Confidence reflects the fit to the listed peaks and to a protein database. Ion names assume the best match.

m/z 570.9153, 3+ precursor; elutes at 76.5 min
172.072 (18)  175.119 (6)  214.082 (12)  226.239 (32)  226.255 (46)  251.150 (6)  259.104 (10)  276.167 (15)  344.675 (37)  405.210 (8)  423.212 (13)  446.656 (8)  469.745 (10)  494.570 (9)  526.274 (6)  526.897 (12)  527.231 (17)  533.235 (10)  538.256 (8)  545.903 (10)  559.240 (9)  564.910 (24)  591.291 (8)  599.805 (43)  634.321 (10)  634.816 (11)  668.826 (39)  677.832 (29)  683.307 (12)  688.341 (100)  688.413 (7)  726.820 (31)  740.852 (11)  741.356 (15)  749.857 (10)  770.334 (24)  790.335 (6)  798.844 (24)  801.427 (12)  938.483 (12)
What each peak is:
* 175.119 = y1 +R
* 276.167 = y2 +T
* 405.210 = y3 +E
* 591.291 = y4 +W
* 688.341 = y5 +P
* 344.675 = y5(2+)
* 801.427 = y6 +L
* 938.483 = y7 +H
* 469.745 = y7(2+)
* 599.805 = y9(2+) +PY
* 683.307 = y10(2+) +S[Phospho]
* 726.820 = y11(2+) +S
* 770.334 = y12(2+) +S
* 798.844 = y13(2+) +G
* 172.072 = b3 +GGG
* 259.104 = b4 +S
* 634.321 = y10-H3PO4(2+)
* 677.832 = y11-H3PO4(2+)
* 749.857 = y13-H3PO4(2+)
* 790.335 = y13-NH3(2+)
* 446.656 = b9-H2O(2+)
* 538.256 = parent-H3PO4(3+)
* 564.910 = parent-H2O(3+)
* 251.150 = internal HL
Peptide: GGGSSS[Phospho]PYHLPWETR (prob. 99%)
Monoisotopic mass: 1709.7199 Da
Precursor error: +2.4 ppm
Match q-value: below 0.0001
Neutral mass: 1709.724 Da

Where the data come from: The origin of the sample is Arabidopsis thaliana. Proteins were subjected to digestion with trypsin. The instrument was Q Exactive, and the fragmentation method was HCD.